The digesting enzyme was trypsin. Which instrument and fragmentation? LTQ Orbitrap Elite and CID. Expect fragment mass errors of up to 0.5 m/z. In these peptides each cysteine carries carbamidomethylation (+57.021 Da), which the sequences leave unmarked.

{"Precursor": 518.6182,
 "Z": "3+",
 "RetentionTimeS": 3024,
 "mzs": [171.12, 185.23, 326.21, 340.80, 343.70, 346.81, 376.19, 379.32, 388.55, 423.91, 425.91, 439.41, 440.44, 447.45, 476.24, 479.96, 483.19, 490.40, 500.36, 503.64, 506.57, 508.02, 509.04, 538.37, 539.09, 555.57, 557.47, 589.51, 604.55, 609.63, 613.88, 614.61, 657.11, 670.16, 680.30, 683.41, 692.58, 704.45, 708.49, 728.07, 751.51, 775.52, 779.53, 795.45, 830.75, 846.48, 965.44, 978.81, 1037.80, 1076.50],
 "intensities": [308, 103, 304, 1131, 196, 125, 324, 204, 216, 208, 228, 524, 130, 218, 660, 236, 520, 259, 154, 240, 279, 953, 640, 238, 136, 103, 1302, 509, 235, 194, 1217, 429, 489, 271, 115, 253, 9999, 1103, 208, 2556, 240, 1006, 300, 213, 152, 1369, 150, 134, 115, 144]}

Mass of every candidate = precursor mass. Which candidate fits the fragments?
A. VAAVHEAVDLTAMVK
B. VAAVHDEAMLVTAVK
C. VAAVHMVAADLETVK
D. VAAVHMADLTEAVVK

C. Looking at matched b and y ions, we get 10 for A, 9 for B, 22 for C and 11 for D.

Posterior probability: 0.99
Peak labels: 171.12 -> b_2, 379.32 -> y_7-H2O^2, 388.55 -> y_7^2, 423.91 -> y_8^2, 425.91 -> b_9^2, 476.24 -> y_4, 483.19 -> b_10^2, 589.51 -> y_5, 604.55 -> b_12^2, 657.11 -> y_12^2, 683.41 -> y_13-H2O^2, 692.58 -> y_13^2, 704.45 -> y_6, 708.49 -> b_7, 728.07 -> y_14^2, 775.52 -> y_7, 779.53 -> b_8, 846.48 -> y_8, 965.44 -> b_10